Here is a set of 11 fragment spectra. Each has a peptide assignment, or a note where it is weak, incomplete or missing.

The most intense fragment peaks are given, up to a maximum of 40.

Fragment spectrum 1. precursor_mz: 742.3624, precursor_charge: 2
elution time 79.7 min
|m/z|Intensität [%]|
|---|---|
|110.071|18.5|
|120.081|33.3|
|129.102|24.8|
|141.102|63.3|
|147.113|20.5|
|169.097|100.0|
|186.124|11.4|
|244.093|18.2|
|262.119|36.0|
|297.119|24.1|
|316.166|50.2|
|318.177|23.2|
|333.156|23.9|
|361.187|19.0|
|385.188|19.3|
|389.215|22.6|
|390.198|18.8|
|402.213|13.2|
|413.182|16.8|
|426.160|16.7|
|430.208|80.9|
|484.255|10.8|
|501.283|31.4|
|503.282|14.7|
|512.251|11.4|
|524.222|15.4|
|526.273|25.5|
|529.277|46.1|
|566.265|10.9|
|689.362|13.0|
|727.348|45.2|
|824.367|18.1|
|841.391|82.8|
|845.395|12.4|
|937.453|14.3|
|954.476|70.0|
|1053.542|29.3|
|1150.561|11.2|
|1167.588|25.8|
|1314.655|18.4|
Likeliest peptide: PAFNVINGGSHAGNK selected as M+1 (prob. 0.90)
Peak assignments: 110.07 imm. H, 120.08 imm. F, 129.10 y1-H2O, 141.10 a2, 147.11 y1, 169.10 b2, 262.12 internal FN, 316.17 b3, 318.18 y3, 333.16 internal AFN, 361.19 internal FNV, 389.22 y4, 402.21 a4, 413.18 b4-NH3, 430.21 b4, 501.28 a5, 512.25 b5-NH3, 526.27 y5, 529.28 b5, 727.35 y8, 824.37 y9-NH3, 841.39 y9, 937.45 y10-NH3, 954.48 y10, 1053.54 y11, 1150.56 y12-NH3, 1167.59 y12, 1314.66 y13

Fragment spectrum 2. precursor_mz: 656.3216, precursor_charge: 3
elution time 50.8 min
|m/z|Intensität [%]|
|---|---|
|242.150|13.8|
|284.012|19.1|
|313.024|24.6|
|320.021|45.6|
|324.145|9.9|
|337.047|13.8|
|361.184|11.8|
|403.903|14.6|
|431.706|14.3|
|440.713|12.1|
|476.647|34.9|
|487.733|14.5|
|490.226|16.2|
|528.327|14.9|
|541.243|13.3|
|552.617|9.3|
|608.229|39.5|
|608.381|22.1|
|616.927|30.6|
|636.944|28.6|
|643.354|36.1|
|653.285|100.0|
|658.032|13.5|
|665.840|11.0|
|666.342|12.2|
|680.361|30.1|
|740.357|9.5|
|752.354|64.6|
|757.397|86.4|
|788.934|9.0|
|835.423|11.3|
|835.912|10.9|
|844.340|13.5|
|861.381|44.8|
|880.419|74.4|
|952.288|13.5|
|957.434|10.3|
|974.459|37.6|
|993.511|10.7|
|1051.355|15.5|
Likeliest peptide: YSDNQPGVLIQVYEGER (prob. 0.99)
Peak assignments: 242.15 internal IQ, 361.18 y3, 431.71 y7-H2O++, 440.71 y7++, 490.23 y4, 608.23 b5, 608.38 internal PGVLIQ, 653.29 y5, 680.36 y12++, 752.35 y6, 844.34 b8-NH3, 861.38 b8, 880.42 y7, 957.43 b9-NH3, 974.46 b9, 993.51 y8

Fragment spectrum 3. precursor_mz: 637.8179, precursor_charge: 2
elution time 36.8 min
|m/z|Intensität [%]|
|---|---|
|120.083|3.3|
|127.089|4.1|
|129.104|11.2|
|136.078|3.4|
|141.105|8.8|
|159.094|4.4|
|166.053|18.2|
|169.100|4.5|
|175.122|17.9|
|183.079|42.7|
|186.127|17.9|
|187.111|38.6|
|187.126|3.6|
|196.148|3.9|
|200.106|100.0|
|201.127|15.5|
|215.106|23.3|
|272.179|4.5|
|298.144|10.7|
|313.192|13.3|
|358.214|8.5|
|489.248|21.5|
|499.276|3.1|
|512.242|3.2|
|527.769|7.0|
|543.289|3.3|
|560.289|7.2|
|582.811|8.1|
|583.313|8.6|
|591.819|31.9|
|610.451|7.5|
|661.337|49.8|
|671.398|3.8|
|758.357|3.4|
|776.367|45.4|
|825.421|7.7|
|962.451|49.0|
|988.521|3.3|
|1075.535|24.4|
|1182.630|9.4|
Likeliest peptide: no confident match

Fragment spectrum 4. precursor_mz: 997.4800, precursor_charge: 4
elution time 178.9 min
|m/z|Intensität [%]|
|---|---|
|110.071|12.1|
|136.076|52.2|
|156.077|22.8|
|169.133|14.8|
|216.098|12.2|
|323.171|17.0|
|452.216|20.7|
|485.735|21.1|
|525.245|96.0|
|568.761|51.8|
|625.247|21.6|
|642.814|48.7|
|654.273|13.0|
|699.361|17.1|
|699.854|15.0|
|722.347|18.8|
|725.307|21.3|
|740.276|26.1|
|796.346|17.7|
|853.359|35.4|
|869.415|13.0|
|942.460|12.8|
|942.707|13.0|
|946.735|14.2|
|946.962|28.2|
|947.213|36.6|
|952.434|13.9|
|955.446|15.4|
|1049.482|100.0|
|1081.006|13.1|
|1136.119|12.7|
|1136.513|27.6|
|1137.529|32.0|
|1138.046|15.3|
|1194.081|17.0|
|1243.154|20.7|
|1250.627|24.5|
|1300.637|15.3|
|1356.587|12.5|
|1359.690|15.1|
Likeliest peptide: SDPPQEAAQFTSQVIILNHPGQISAGYSPVIDC[Carbamidomethyl]HTAH selected as M+1 (prob. 0.55) / SDPPQEAAQFTSQ[Deamidated]VIILNHPGQISAGYSPVIDC[Carbamidomethyl]HTAH (prob. 0.15) / SDPPQEAAQ[Deamidated]FTSQVIILNHPGQISAGYSPVIDC[Carbamidomethyl]HTAH (prob. 0.15)
Peak assignments under the best match: 110.07 imm. H, 136.08 imm. Y, 156.08 y1, 216.10 internal SQ, 323.17 internal PPQ, 452.22 internal PPQE, 525.25 y9++, 568.76 y10++, 625.25 y5, 654.27 b6, 725.31 b7, 740.28 y6, 796.35 b8, 853.36 y7, 952.43 y8, 955.45 y18++, 1049.48 y9, 1081.01 y20++, 1136.51 y10, 1137.53 y21++, 1194.08 y22++, 1250.63 y23++, 1356.59 y12

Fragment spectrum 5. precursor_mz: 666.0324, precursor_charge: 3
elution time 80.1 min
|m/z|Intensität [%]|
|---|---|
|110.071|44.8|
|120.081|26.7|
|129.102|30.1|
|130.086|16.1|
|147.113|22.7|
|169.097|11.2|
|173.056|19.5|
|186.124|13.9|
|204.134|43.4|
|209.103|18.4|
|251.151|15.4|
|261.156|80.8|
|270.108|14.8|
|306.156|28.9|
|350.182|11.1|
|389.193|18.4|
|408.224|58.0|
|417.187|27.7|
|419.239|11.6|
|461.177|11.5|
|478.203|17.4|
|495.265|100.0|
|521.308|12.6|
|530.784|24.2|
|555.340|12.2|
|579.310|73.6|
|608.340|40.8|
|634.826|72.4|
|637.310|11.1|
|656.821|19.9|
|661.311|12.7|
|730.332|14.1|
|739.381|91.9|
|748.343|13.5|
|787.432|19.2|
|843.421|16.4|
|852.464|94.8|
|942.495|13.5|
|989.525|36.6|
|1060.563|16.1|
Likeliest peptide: [Acetyl]-RVVQGKEPAHLMSLFGGK (prob. 0.98)
Peak assignments: 110.07 imm. H, 120.08 imm. F, 129.10 y1-H2O, 130.09 y1-NH3, 147.11 y1, 169.10 internal PA, 186.12 y2-H2O, 204.13 y2, 209.10 internal AH, 251.15 internal HL, 261.16 y3, 306.16 internal PAH, 408.22 y4, 419.24 internal PAHL, 495.27 y9++, 521.31 y5, 530.78 y10++, 579.31 y11++, 608.34 y6, 634.83 y12-H2O++, 637.31 internal PAHLMS, 739.38 y7, 852.46 y8, 989.53 y9, 1060.56 y10

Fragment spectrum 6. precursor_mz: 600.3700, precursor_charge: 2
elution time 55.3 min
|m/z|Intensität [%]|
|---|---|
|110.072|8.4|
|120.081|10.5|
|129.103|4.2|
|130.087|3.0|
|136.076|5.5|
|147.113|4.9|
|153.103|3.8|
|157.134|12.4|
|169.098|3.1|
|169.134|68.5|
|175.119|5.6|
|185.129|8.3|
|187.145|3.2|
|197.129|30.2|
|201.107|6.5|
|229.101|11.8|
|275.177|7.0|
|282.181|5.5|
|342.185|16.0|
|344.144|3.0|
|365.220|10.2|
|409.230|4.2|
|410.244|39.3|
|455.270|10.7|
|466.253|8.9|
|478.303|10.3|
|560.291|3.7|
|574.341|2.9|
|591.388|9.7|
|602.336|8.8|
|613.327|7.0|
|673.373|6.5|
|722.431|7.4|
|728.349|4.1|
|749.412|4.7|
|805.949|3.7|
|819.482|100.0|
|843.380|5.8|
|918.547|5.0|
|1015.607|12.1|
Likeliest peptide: LAPVPMIIFAK (prob. 0.90)
Peak assignments: 120.08 imm. F, 129.10 y1-H2O, 130.09 y1-NH3, 147.11 y1, 157.13 a2, 169.10 internal AP, 169.13 internal PV-CO, 185.13 b2, 197.13 internal PV, 201.11 internal PM-CO, 229.10 internal PM, 282.18 b3, 342.19 internal PMI, 365.22 y3, 410.24 y7++, 455.27 internal PMII, 478.30 b5, 591.39 y5, 602.34 internal PMIIF, 673.37 internal PMIIFA, 722.43 b7, 819.48 y7, 918.55 y8, 1015.61 y9

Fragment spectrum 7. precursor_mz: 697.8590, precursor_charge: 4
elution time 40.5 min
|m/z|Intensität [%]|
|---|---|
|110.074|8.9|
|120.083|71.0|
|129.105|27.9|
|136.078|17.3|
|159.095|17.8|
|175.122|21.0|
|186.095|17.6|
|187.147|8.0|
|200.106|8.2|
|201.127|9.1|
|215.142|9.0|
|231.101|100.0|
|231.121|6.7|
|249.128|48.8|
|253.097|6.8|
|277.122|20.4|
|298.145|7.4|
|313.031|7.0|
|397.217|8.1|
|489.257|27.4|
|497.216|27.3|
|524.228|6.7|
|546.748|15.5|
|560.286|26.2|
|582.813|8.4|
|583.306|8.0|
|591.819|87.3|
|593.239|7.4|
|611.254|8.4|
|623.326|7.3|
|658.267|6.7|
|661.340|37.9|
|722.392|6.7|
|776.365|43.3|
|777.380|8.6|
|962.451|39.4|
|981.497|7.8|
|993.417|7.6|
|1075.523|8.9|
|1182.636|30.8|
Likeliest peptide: QMKTLIVDGERTVLQLWDTAGQER selected as M+1 (prob. 0.55) / QMKTLIVDGERTVLQ[Deamidated]LWDTAGQER (prob. 0.20) / Q[Deamidated]MKTLIVDGERTVLQLWDTAGQER (prob. 0.10)
Peak assignments under the best match: 159.10 imm. W, 175.12 y1, 186.10 b3-NH3++, 489.26 b4, 560.29 y5, 661.34 y6, 776.37 y7, 962.45 y8, 1075.52 y9

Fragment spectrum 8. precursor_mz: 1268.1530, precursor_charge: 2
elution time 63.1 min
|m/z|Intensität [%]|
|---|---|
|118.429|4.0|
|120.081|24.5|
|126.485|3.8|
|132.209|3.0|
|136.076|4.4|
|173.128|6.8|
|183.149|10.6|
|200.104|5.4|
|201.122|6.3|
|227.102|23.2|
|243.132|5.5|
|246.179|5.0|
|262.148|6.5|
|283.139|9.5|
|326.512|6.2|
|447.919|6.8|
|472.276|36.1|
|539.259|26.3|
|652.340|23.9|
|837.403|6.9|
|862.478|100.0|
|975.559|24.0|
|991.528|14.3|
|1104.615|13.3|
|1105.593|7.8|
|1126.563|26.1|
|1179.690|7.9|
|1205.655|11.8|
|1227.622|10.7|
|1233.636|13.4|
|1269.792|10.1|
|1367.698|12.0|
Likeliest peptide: TVFEDLNQELLEELPILYNSR (prob. 0.90)
Peak assignments: 120.08 imm. F, 136.08 imm. Y, 173.13 a2, 201.12 b2, 243.13 internal EL, 262.15 y2, 539.26 y4, 652.34 y5, 862.48 y7, 975.56 y8, 1104.62 y9, 1233.64 y10

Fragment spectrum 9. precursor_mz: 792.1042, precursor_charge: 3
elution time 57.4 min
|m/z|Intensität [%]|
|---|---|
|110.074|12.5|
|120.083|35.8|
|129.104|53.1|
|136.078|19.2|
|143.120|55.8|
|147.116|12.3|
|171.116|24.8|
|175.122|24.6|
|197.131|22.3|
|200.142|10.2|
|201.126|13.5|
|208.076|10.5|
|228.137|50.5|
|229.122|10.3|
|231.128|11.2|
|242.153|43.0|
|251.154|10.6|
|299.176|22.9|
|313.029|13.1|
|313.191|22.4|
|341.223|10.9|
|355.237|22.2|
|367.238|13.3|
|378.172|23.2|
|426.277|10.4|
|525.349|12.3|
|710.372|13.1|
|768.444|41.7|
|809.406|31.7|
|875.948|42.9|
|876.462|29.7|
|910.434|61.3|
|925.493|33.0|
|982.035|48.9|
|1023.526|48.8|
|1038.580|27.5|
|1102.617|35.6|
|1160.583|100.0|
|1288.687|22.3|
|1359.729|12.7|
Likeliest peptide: AVGALLVYDIAKHLTYENVER (prob. 0.99)
Peak assignments: 110.07 imm. H, 136.08 imm. Y, 143.12 a2, 171.12 b2, 175.12 y1, 200.14 a3, 201.13 internal DI-CO, 228.14 b3, 229.12 internal DI, 242.15 internal GAL, 251.15 internal HL, 299.18 b4, 341.22 internal VGAL, 378.17 internal VYD, 525.35 b6, 875.95 y14++, 910.43 y7, 925.49 y15++, 982.04 y16++, 1023.53 y8, 1038.58 y17++, 1102.62 y19++, 1160.58 y9, 1288.69 y10, 1359.73 y11

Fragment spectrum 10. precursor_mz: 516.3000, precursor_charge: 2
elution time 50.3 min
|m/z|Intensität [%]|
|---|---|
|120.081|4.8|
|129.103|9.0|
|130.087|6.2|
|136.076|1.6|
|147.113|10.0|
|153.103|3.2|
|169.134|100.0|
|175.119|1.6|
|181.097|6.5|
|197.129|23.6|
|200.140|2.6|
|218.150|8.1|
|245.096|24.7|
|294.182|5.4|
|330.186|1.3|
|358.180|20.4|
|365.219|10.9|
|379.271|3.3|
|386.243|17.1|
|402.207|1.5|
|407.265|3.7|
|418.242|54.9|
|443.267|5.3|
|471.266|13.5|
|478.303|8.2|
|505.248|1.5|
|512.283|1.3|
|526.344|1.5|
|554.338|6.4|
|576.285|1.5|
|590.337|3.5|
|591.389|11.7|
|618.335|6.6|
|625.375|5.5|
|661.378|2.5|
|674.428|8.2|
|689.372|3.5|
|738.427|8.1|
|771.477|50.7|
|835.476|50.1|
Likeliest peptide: PVPM[Oxidation]IIFAK (prob. 0.90)
Peak assignments: 120.08 imm. F, 129.10 y1-H2O, 130.09 y1-NH3, 147.11 y1, 169.13 a2, 197.13 b2, 200.14 y2-H2O, 218.15 y2, 245.10 internal PM[Oxidation], 294.18 b3, 358.18 internal PM[Oxidation]I, 365.22 y3, 386.24 y7-CH4SO++, 418.24 y7++, 471.27 internal PM[Oxidation]II, 478.30 y4, 591.39 y5, 618.34 internal PM[Oxidation]IIF, 674.43 y6-CH4SO, 689.37 internal PM[Oxidation]IIFA, 738.43 y6, 771.48 y7-CH4SO, 835.48 y7

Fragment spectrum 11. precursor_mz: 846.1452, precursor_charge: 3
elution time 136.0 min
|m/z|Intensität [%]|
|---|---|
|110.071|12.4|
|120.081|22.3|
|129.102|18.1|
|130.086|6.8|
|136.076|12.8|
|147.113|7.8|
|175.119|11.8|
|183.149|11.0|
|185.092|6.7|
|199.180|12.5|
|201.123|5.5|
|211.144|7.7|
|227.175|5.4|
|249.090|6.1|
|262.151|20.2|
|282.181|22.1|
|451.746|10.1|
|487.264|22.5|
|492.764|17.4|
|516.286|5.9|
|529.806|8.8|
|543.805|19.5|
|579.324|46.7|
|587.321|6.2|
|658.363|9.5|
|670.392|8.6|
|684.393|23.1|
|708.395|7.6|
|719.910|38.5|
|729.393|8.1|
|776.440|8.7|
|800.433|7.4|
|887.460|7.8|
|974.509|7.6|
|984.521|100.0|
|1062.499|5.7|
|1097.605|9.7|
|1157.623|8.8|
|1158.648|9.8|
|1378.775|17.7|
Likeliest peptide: [Acetyl]-GLSVPNVHGALAPLAIPSAAAAAAAAGR (prob. 0.90)
Peak assignments: 110.07 imm. H, 175.12 y1, 282.18 internal LAP, 492.76 y12++, 516.29 y6, 587.32 y7, 658.36 y8, 729.39 y9, 800.43 y10, 887.46 y11, 974.51 b10, 984.52 y12, 1097.61 y13, 1158.65 b12, 1378.78 y16

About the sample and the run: Taxon: Homo sapiens. Fragmentation technique: HCD.